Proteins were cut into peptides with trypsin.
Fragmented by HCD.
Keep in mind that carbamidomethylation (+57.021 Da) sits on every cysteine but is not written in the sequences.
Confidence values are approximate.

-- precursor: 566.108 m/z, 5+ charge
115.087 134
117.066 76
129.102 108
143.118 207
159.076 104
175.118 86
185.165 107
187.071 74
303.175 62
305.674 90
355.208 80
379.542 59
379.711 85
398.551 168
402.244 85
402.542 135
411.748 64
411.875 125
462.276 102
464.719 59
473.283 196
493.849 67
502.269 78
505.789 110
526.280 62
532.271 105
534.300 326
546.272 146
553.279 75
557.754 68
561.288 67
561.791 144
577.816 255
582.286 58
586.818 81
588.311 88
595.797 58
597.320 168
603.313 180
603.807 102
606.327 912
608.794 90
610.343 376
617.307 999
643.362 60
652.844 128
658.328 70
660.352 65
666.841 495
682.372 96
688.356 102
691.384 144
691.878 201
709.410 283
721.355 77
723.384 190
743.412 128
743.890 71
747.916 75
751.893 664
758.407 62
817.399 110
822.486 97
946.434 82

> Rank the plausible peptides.
AAVENHVRNNQVLGIGSGSTIVHAVQR (prob. 99%)

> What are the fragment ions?
115.087 → a2
175.118 → y1
303.175 → y2
305.674 → y5++
355.208 → y6++
402.244 → y3
411.748 → y7++
411.875 → b11+++
462.276 → y8++
473.283 → y4
505.789 → y9++
534.300 → y10++
553.279 → b10++
577.816 → y11++
597.320 → y12-H2O++
606.327 → y12++
608.794 → b11-NH3++
610.343 → y5
617.307 → b11++
658.328 → b12-NH3++
666.841 → b12++
682.372 → y14-H2O++
691.384 → y14++
709.410 → y6
721.355 → b7
723.384 → b13++
747.916 → y15++
751.893 → b14++
822.486 → y7

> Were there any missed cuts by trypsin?
Total missed: 1 (after R8).

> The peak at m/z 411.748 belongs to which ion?
Ion y7++ is the peak at m/z 411.748: the last 7 residues (IVHAVQR), charge 2+.